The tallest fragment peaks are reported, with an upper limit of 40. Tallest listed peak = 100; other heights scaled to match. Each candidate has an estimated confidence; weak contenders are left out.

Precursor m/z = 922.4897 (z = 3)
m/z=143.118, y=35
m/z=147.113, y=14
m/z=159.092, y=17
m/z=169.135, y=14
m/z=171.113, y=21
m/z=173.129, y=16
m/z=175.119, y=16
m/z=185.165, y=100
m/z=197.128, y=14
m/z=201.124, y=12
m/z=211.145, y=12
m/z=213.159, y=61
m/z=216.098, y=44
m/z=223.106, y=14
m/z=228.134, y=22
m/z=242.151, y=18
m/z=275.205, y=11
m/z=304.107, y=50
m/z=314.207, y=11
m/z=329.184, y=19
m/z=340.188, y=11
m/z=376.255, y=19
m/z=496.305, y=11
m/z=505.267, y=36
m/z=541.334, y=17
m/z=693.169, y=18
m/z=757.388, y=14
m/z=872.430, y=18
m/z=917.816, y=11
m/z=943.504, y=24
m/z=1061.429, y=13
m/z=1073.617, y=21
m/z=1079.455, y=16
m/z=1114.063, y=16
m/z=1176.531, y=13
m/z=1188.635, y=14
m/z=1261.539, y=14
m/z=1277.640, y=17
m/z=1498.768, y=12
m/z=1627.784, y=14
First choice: IVTNLGLQWLEYM(+15.99)DGQATNLITKK
Chance of being right: 90%
Competing matches: none
Mods: oxidation on M13 | Formula: C124H201N31O38S | Matched intensity: 39% | Bonds covered: 10 of 23 | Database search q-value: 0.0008 | Protein: Fraser extracellular matrix complex subunit 1 (FRAS1, F1N740) | Protein positions: 2440-2463 | Neutral mass: 2764.447 Da
Fragment assignments:
m/z 185.165: a2
m/z 213.159: b2
m/z 1073.617: y10
m/z 329.184: int. TNL
m/z 376.255: y3
m/z 541.334: b5
m/z 159.092: imm(W)
m/z 1188.635: y11
m/z 1627.784: y14
m/z 147.113: y1
m/z 1498.768: y13
m/z 275.205: y2
m/z 314.207: b3

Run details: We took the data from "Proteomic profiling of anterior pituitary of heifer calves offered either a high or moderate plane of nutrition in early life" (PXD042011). Source species: Bos taurus. The sample: material: anterior pituitary; time: 21 weeks of age. The sample was digested using trypsin. The measurements used Q Exactive HF as the mass spectrometer and HCD for fragmentation.